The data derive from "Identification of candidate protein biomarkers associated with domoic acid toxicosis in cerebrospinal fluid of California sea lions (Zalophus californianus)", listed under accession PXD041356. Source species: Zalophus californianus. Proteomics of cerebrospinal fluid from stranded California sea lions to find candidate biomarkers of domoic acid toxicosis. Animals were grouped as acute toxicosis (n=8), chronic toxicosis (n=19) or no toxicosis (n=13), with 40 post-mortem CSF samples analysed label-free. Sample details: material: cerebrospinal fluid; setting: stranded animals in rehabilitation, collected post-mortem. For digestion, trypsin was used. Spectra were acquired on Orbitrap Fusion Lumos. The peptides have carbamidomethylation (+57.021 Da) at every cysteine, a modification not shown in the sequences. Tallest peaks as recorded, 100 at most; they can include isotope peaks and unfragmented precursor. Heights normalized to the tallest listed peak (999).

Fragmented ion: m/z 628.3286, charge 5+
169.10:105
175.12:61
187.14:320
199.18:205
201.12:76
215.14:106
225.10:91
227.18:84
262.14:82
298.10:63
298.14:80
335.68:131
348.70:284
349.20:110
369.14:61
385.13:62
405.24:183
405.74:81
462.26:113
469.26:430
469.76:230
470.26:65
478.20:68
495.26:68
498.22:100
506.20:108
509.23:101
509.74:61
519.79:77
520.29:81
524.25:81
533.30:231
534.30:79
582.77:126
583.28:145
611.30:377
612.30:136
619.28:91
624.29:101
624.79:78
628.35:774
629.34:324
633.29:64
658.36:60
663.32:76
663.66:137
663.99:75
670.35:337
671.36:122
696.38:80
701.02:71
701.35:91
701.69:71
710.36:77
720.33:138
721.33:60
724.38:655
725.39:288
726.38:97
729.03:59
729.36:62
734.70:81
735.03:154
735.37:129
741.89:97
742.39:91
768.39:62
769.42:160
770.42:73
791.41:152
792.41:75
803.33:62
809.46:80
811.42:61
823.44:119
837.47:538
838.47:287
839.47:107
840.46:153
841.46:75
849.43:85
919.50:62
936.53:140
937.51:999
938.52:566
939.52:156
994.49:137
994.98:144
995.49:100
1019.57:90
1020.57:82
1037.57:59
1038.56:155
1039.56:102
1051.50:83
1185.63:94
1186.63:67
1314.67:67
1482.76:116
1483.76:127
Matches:
- LLSHCLLVTLACHHPAEFTPAVHASLDK (99%)
Elemental formula: C140H221N39O39S2
Precursor mass error: +3.7 ppm
Explained intensity: 72%
Bond coverage: 18 of 27
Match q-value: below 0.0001
Order not shown by the fragments: S3-C5, A11-H14, P15-A16, S25-L26, D27-K28
Identified fragments: [(262.14, "y2+"), (462.26, "y4+"), (533.30, "y5+"), (670.35, "y6+"), (335.68, "y6++"), (769.42, "y7+"), (840.46, "y8+"), (937.51, "y9+"), (469.26, "y9++"), (1038.56, "y10+"), (519.79, "y10++"), (1185.63, "y11+"), (1314.67, "y12+"), (1482.76, "y14+"), (741.89, "y14++"), (994.49, "y18++"), (663.32, "y18+++"), (701.02, "y19+++"), (734.70, "y20+++"), (227.18, "b2+"), (611.30, "b5+"), (724.38, "b6+"), (837.47, "b7+"), (936.53, "b8+"), (919.50, "y9-H2O+"), (1019.57, "b9-H2O+"), (199.18, "a2+"), (696.38, "a6+"), (169.10, "int(PA)"), (187.14, "int(TL-CO)"), (201.12, "int(LS)"), (215.14, "int(TL)"), (225.10, "int(SH)"), (298.10, "int(HC)"), (298.14, "int(PAE)"), (369.14, "int(ACH)"), (385.13, "int(SHC)"), (498.22, "int(LSHC)"), (506.20, "int(ACHH)"), (469.76, "y9++ iso1"), (470.26, "y9++ iso2"), (520.29, "y10++ iso1"), (534.30, "y5+ iso1"), (612.30, "b5+ iso1"), (663.66, "y18+++ iso1"), (663.99, "y18+++ iso2"), (671.36, "y6+ iso1"), (701.35, "y19+++ iso1"), (701.69, "y19+++ iso2"), (725.39, "b6+ iso1"), (726.38, "b6+ iso2"), (735.03, "y20+++ iso1"), (735.37, "y20+++ iso2"), (742.39, "y14++ iso1"), (770.42, "y7+ iso1"), (838.47, "b7+ iso1"), (839.47, "b7+ iso2"), (841.46, "y8+ iso1"), (938.52, "y9+ iso1"), (939.52, "y9+ iso2"), (994.98, "y18++ iso1"), (995.49, "y18++ iso2"), (1020.57, "b9-H2O+ iso1"), (1039.56, "y10+ iso1"), (1186.63, "y11+ iso1"), (1483.76, "y14+ iso1")]